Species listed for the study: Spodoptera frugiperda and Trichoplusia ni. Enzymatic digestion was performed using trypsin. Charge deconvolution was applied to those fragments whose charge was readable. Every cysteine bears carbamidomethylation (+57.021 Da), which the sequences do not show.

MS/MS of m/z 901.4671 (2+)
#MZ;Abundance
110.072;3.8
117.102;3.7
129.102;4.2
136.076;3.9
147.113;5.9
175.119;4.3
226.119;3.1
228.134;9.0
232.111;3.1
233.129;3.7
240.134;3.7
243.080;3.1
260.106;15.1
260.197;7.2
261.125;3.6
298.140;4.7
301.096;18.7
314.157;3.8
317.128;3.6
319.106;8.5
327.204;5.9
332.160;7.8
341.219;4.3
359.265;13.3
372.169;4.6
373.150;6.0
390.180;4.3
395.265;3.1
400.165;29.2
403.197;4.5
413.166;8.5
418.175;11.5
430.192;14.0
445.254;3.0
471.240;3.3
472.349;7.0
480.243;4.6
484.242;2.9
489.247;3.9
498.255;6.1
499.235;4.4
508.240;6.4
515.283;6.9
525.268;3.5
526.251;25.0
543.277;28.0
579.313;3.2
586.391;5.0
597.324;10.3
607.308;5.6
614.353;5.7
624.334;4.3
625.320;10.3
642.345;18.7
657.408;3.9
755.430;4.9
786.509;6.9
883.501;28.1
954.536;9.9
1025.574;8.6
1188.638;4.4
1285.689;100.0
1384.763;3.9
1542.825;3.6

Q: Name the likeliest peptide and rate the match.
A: VCGTVPYAAPEVLGAAAR (prob. 0.99)

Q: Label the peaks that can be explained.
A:
136.076  Imm-Y
175.119  y1
232.111  a2
233.129  PY-28 internal
240.134  AAP internal
260.106  b2
261.125  PY internal
298.140  APE internal
301.096  CGT-18 internal
317.128  b3
319.106  CGT internal
332.160  PYA internal
341.219  VLGA internal
390.180  a4
400.165  b4-18
403.197  PYAA internal
418.175  b4
445.254  y5
499.235  b5-18
657.408  y7
883.501  y9
954.536  y10
1025.574  y11
1188.638  y12
1285.689  y13
1384.763  y14
1542.825  y16

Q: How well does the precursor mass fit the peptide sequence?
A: The error is +0.2 ppm relative to the theoretical m/z of 901.4669.